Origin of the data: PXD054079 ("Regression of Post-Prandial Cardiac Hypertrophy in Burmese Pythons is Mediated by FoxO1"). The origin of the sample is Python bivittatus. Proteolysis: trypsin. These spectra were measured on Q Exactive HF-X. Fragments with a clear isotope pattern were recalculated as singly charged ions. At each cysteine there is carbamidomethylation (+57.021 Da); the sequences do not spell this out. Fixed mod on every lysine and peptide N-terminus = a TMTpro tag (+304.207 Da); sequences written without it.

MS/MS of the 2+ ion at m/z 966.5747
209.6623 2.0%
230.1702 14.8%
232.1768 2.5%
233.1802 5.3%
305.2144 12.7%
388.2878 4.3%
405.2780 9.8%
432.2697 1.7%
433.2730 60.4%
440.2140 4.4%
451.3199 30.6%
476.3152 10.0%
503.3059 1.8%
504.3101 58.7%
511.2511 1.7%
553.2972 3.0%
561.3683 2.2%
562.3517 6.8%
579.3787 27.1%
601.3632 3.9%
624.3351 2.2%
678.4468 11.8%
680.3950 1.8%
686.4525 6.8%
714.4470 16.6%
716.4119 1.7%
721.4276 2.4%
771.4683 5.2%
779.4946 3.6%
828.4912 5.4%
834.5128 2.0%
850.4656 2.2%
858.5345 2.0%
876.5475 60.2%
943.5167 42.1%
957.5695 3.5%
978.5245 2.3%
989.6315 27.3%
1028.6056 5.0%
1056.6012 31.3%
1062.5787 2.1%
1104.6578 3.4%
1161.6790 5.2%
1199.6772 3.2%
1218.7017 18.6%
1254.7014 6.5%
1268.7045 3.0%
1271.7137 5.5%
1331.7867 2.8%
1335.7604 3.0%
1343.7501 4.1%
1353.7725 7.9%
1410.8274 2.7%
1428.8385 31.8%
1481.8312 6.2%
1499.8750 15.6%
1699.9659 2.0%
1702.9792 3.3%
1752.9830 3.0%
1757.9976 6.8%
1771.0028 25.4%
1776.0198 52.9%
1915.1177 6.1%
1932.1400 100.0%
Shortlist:
- QAPIGGDLPTVQK (99%)
Theoretical neutral mass: 1931.1337 Da
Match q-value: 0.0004
Taxon: Python bivittatus
Order not fixed by the main ion series: none
Fragment ions:
parent: 1932.14
b1: 433.27
y5: 876.55
b2: 504.31
b7: 943.52
y11: 1428.84
b8: 1056.60
y1: 451.32
y6: 989.63
y2: 579.38
y9: 1218.70
b4: 714.45
y12: 1499.88
whole tag: 305.21
y3: 678.45
a2: 476.32
a1: 405.28
b11: 1353.77
a4: 686.45
y2-17: 562.35
b10: 1254.70
b12: 1481.83
b6: 828.49
y8: 1161.68
b5: 771.47
a8: 1028.61
internal-PIGGD: 440.21
b3: 601.36
y4: 779.49
parent-18^2+: 957.57
y7: 1104.66
internal-PIGGDL: 553.30
b11-18: 1335.76
y10: 1331.79
y11-18: 1410.83
y2-18: 561.37
y5-18: 858.53